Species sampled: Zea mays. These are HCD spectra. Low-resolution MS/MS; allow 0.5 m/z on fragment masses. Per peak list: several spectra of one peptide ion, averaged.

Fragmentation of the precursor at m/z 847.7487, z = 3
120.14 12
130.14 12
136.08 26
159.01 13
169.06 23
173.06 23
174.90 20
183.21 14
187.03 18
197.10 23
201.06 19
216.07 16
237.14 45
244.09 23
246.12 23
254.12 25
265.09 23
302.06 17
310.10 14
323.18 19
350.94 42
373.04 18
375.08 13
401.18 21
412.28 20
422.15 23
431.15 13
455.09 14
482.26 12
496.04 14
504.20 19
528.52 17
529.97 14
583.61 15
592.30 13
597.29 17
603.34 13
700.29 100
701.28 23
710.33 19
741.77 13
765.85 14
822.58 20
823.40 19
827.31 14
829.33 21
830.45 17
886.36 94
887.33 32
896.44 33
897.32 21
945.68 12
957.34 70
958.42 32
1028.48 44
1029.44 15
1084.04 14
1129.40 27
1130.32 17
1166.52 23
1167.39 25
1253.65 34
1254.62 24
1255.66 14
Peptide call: VTAEPVIGETTEGQTAAGEPVEEAR
Estimated probability: 0.99
Other contenders: none
PTMs: none
Formula: C106H173N29O43
Calculated monoisotopic mass: 2540.2242 Da
Explained intensity: 54%
Peak labels: [(173.06, "a2"), (201.06, "b2"), (244.09, "a3"), (246.12, "y2"), (254.12, "b3-H2O"), (302.06, "y5^2"), (350.94, "y6^2"), (375.08, "y3"), (401.18, "b4"), (504.20, "y4"), (597.29, "b6"), (603.34, "y5"), (700.29, "y6"), (701.28, "y6+i"), (710.33, "b7"), (829.33, "y7"), (886.36, "y8"), (887.33, "y8+i"), (896.44, "b9"), (897.32, "b9+i"), (957.34, "y9"), (958.42, "y9+i"), (1028.48, "y10"), (1029.44, "y10+i"), (1084.04, "b22^2"), (1129.40, "y11"), (1130.32, "y11+i")]